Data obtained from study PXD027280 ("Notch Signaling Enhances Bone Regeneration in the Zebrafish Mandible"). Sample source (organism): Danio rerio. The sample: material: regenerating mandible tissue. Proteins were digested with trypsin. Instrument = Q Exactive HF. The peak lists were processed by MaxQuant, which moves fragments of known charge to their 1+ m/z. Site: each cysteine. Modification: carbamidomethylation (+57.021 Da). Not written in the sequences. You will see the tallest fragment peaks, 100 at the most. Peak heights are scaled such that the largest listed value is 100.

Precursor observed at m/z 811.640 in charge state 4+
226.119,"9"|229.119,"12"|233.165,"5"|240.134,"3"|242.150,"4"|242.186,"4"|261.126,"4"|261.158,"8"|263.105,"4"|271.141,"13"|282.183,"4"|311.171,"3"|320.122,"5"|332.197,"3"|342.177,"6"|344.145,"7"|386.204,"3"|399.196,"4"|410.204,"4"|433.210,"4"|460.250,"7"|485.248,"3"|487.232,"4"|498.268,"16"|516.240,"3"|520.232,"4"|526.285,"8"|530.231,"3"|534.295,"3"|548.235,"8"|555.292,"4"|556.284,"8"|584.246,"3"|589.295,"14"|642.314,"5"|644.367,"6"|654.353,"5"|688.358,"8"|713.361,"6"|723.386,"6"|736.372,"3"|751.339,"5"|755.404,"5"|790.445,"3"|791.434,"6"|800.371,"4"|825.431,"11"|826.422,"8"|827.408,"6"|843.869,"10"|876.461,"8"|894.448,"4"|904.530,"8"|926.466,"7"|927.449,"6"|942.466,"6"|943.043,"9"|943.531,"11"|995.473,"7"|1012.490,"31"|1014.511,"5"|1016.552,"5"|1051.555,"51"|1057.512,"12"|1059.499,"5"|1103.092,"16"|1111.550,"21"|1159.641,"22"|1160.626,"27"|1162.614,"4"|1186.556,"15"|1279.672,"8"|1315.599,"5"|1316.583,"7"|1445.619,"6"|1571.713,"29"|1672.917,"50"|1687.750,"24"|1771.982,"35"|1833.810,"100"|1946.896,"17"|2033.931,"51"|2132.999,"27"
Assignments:
261.158 y2
460.250 y4
589.295 y5
688.358 y6
825.431 y7
926.466 y8
1057.512 y9
1186.556 y10
1315.599 y11
1571.713 y14
843.869 y15++
1833.810 y16
1946.896 y17
2033.931 y18
2132.999 y19
271.141 b3
342.177 b4
399.196 b5
498.268 b6
555.292 b7
654.353 b8
1012.490 b11
1111.550 b12
229.119 VE internal
263.105 FD internal
Leading candidate: AAQAGVGVGDWVVSIFDANAEEMTHVEAQNK (0.99)
Modifications: none | Calculated mass: 3242.5302 Da | Cleavages seen: 22 of 30 | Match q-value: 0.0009 | Species: Danio rerio | Neutral mass: 3242.531 Da